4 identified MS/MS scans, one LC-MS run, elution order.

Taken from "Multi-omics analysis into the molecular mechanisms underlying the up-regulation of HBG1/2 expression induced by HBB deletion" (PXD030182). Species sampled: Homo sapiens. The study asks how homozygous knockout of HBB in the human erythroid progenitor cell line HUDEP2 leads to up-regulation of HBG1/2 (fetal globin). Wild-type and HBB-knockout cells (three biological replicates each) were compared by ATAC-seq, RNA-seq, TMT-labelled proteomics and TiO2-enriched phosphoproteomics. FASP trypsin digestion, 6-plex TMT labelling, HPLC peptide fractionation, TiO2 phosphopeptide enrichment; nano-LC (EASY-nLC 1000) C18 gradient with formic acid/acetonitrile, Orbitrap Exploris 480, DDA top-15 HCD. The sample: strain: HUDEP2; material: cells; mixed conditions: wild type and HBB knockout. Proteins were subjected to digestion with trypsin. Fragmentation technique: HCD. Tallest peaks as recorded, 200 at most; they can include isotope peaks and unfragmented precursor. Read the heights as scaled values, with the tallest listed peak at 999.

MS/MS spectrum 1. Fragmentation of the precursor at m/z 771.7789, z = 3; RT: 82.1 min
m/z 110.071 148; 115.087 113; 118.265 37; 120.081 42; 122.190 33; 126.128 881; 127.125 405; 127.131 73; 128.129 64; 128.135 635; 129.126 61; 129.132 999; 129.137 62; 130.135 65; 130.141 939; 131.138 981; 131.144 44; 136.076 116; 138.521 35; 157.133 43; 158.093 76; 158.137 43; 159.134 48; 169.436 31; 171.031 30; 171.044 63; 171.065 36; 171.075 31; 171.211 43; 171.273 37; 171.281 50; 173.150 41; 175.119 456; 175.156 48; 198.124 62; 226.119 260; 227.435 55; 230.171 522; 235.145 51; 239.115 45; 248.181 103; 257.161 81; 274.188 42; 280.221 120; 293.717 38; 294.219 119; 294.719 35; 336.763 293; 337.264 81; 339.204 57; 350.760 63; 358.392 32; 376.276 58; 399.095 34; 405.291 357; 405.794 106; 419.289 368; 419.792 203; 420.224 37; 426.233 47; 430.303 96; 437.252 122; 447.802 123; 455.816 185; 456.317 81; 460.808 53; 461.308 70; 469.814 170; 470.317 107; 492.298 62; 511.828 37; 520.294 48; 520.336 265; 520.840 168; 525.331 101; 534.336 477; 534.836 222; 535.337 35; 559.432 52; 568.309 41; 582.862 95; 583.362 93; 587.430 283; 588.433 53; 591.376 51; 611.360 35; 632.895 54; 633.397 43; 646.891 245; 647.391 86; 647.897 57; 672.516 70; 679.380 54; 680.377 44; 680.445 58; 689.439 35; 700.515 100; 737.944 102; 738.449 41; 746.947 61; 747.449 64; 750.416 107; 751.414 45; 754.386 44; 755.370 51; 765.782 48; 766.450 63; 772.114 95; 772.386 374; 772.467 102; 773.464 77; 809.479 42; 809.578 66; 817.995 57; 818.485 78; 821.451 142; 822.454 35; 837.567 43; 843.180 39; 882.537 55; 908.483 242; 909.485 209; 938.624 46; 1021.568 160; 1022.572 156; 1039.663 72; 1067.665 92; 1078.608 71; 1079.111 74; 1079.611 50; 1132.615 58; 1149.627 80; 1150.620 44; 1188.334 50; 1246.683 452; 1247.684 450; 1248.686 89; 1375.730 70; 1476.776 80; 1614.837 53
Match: [+229.1629]-K[+229.1629]IHTEPQLSAALEYVR (prob. 90%)
Formula: C99[13C]8H175N25[15N]2O29; Mass error: -4.7 ppm; From protein: Glutamine--tRNA ligase (QARS1, P47897); Position in protein: 80-95; Neutral mass: 2312.315 Da
Interpreted peaks:
H immonium 110.071
tag reporter 126.128
tag reporter 127.125
tag reporter 127.131
tag reporter 128.129
tag reporter 128.135
tag reporter 129.126
tag reporter 129.132
tag reporter 129.137
tag reporter 130.135
tag reporter 130.141
tag reporter 131.138
tag reporter 131.144
Y immonium 136.076
y_1-NH3 158.093
y_1 175.119
int(PQ-CO) 198.124
int(PQ) 226.119
intact tag 230.171
int(HT) 239.115
y_2-NH3 257.161
y_2 274.188
b_1²⁺ 294.219
b_1²⁺+i 294.719
int(PQL) 339.204
b_2²⁺ 350.760
b_3²⁺ 419.289
b_3²⁺+i 419.792
y_3-NH3 420.224
int(PQLS) 426.233
y_3 437.252
b_4-H2O²⁺ 460.808
b_4²⁺ 469.814
b_4²⁺+i 470.317
b_5-H2O²⁺ 525.331
b_5²⁺ 534.336
b_5²⁺+i 534.836
b_5²⁺+2i 535.337
a_1 559.432
int(PQLSAA) 568.309
b_6²⁺ 582.862
b_6²⁺+i 583.362
b_1 587.430
b_1+i 588.433
b_7²⁺ 646.891
b_7²⁺+i 647.391
b_7²⁺+2i 647.897
a_2 672.516
y_5 679.380
y_5+i 680.377
b_2 700.515
b_9-H2O²⁺ 737.944
b_9-H2O²⁺+i 738.449
b_9²⁺ 746.947
b_9²⁺+i 747.449
y_6 750.416
y_6+i 751.414
parent-H2O³⁺ 765.782
b_11-NH3²⁺ 809.479
a_3 809.578
b_11²⁺ 817.995
y_7 821.451
y_7+i 822.454
b_3 837.567
y_8 908.483
y_8+i 909.485
b_4 938.624
y_9 1021.568
y_9+i 1022.572
a_5 1039.663
b_5 1067.665
y_10 1149.627
y_10+i 1150.620
y_11 1246.683
y_11+i 1247.684
y_11+2i 1248.686
y_12 1375.730
y_13 1476.776

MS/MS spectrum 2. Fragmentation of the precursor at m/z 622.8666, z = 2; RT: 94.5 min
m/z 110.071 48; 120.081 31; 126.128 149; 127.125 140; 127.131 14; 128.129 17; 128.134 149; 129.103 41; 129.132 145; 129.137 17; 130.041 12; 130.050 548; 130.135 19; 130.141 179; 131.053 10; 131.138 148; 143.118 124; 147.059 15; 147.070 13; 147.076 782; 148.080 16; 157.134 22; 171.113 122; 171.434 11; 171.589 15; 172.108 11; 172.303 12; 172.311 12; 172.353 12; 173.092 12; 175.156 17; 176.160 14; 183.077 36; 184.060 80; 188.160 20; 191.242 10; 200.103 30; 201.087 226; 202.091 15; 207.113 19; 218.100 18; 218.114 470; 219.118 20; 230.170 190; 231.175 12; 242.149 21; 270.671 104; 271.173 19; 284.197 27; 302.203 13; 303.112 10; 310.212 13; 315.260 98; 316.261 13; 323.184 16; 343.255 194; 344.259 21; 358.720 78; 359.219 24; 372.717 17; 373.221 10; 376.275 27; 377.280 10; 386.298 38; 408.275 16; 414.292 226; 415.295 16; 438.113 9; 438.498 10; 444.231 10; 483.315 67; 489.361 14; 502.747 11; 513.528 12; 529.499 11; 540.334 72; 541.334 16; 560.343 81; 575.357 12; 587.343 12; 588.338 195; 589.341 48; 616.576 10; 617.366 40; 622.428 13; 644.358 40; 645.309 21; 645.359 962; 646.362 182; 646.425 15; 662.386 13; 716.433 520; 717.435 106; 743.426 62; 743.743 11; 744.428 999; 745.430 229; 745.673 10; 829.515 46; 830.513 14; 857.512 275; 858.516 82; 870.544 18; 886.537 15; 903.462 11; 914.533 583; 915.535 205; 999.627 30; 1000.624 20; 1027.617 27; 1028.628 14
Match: [+229.1629]-LAC[+71.0371]GVIGIAQ (prob. 90%)
From protein: Superoxide dismutase [Cu-Zn] (SOD1, P00441); Position in protein: 145-154; Neutral mass: 1243.719 Da
Interpreted peaks:
tag reporter 126.128
tag reporter 127.125
tag reporter 127.131
tag reporter 128.129
tag reporter 128.134
tag reporter 129.132
tag reporter 129.137
tag reporter 130.135
tag reporter 130.141
tag reporter 131.138
int(IG-CO) 143.118
y_1 147.076
y_1+i 148.080
int(IG) 171.113
y_2-H2O 200.103
y_2-NH3 201.087
y_2-NH3+i 202.091
y_2 218.114
y_2+i 219.118
intact tag 230.170
intact tag+i 231.175
int(GIA) 242.149
int(IGI) 284.197
int(AC[+71.0371]G) 303.112
a_1 315.260
a_1+i 316.261
b_1 343.255
b_1+i 344.259
a_2 386.298
b_2 414.292
b_2+i 415.295
int(C[+71.0371]GVI) 444.231
a_3 560.343
b_3 588.338
b_3+i 589.341
a_4 617.366
b_4 645.359
b_4+i 646.362
a_5 716.433
a_5+i 717.435
b_5 744.428
b_5+i 745.430
a_6 829.515
a_6+i 830.513
b_6 857.512
b_6+i 858.516
a_7 886.537
b_7 914.533
b_7+i 915.535
a_8 999.627
a_8+i 1000.624
b_8 1027.617
b_8+i 1028.628

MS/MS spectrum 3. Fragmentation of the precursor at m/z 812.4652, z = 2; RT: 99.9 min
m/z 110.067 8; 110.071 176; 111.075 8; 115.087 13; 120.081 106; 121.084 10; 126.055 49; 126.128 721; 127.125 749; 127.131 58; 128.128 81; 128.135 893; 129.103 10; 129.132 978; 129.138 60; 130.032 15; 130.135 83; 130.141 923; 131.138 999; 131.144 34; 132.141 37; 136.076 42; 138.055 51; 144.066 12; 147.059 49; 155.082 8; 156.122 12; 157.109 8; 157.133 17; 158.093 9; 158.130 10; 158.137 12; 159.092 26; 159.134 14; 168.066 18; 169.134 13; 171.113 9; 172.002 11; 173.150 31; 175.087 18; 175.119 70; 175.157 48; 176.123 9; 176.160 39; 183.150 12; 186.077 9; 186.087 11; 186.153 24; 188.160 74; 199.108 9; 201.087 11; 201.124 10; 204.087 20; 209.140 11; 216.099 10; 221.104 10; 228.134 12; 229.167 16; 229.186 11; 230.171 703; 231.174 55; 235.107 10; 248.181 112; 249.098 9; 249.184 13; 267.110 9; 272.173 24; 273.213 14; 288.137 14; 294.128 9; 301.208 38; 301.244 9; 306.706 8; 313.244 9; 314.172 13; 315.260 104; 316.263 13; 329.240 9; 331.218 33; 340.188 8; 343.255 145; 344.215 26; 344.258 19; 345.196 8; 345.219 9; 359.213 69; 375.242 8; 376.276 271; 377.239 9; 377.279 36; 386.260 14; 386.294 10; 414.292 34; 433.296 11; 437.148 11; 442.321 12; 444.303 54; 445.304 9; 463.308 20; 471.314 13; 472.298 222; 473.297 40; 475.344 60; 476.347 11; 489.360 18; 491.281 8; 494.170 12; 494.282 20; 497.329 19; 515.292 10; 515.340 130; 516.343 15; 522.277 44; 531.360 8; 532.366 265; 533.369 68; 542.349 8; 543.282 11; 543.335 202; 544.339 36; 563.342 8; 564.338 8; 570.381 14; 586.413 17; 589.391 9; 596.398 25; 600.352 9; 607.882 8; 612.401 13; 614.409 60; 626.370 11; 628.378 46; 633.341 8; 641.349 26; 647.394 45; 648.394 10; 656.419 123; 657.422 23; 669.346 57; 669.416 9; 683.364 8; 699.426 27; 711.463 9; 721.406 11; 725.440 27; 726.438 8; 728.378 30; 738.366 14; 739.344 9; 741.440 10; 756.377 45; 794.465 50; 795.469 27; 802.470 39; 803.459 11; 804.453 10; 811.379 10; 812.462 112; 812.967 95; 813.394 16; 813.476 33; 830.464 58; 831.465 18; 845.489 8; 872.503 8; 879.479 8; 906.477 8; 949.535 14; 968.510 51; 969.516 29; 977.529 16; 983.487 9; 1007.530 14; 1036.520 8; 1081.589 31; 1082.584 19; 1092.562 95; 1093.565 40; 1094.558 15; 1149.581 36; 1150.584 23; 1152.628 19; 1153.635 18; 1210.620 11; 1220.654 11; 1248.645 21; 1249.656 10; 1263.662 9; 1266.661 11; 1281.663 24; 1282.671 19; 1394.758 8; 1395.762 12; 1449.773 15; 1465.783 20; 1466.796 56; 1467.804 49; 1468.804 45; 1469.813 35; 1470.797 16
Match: [+229.1629]-LEALC[+71.0371]FDGVK[+229.1629] (prob. 90%)
From protein: Eukaryotic translation initiation factor 1A, Y-chromosomal (EIF1AY, O14602); Position in protein: 47-56; Neutral mass: 1622.916 Da
Interpreted peaks:
F immonium 120.081
F immonium+i 121.084
tag reporter 126.128
tag reporter 127.125
tag reporter 127.131
tag reporter 128.128
tag reporter 128.135
tag reporter 129.132
tag reporter 129.138
tag reporter 130.135
tag reporter 130.141
tag reporter 131.138
tag reporter 131.144
tag reporter+i 132.141
int(EA) 201.087
intact tag 230.171
intact tag+i 231.174
int(LC[+71.0371]) 288.137
int(EAL) 314.172
a_1 315.260
a_1+i 316.263
b_1 343.255
b_1+i 344.258
y_1 376.276
y_1+i 377.279
int(C[+71.0371]FD) 437.148
a_2 444.303
a_2+i 445.304
b_2 472.298
b_2+i 473.297
y_2 475.344
y_2+i 476.347
int(C[+71.0371]FDG) 494.170
a_3 515.340
a_3+i 516.343
y_3 532.366
y_3+i 533.369
b_3 543.335
b_3+i 544.339
y_4 647.394
y_4+i 648.394
b_4 656.419
b_4+i 657.422
y_5 794.465
y_5+i 795.469
a_5 802.470
parent-H2O²⁺ 803.459
parent²⁺ 812.462
parent²⁺+i 812.967
parent²⁺+2i 813.476
b_5 830.464
b_5+i 831.465
a_6 949.535
y_6 968.510
y_6+i 969.516
b_6 977.529
y_7 1081.589
y_7+i 1082.584
b_7 1092.562
b_7+i 1093.565
b_8 1149.581
b_8+i 1150.584
y_8 1152.628
y_8+i 1153.635
a_9 1220.654
b_9 1248.645
b_9+i 1249.656
y_9-H2O 1263.662
y_9 1281.663
y_9+i 1282.671

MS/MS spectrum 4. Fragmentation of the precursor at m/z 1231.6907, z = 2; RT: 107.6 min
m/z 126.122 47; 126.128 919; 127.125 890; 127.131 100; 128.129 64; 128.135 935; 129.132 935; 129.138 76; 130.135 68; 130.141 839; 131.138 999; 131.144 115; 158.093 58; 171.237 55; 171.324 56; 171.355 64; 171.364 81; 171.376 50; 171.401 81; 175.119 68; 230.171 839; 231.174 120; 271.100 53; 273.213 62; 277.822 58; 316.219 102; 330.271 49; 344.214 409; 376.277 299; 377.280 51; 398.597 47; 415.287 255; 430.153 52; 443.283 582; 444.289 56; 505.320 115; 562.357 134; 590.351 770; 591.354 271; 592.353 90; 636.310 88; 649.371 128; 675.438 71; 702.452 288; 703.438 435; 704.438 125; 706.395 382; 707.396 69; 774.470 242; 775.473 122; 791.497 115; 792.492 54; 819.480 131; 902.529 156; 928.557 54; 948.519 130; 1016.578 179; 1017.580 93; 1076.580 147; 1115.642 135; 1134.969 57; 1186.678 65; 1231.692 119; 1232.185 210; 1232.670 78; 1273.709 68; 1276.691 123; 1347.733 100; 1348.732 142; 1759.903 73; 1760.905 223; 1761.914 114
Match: [+229.1629]-NVFIAQNVASLQELGGSEK[+229.1629] (prob. 99%)
Formula: C103[13C]8H182N26[15N]2O34; Mass error: +3.5 ppm; From protein: E3 ubiquitin-protein ligase UBR4 (UBR4, Q5T4S7); Position in protein: 237-255; Neutral mass: 2461.367 Da
Interpreted peaks:
tag reporter 126.122
tag reporter 126.128
tag reporter 127.125
tag reporter 127.131
tag reporter 128.129
tag reporter 128.135
tag reporter 129.132
tag reporter 129.138
tag reporter 130.135
tag reporter 130.141
tag reporter 131.138
tag reporter 131.144
intact tag 230.171
intact tag+i 231.174
a_1 316.219
b_1 344.214
y_1 376.277
y_1+i 377.280
a_2 415.287
b_2 443.283
b_2+i 444.289
y_2 505.320
a_3 562.357
b_3 590.351
b_3+i 591.354
b_3+2i 592.353
y_4 649.371
a_4 675.438
b_4 703.438
b_4+i 704.438
y_5 706.395
y_5+i 707.396
b_5 774.470
b_5+i 775.473
y_6 819.480
b_6 902.529
y_7 948.519
b_7 1016.578
b_7+i 1017.580
y_8 1076.580
b_8 1115.642
b_9 1186.678
parent²⁺ 1231.692
parent²⁺+i 1232.185
b_10 1273.709
y_10 1276.691
y_11 1347.733
y_11+i 1348.732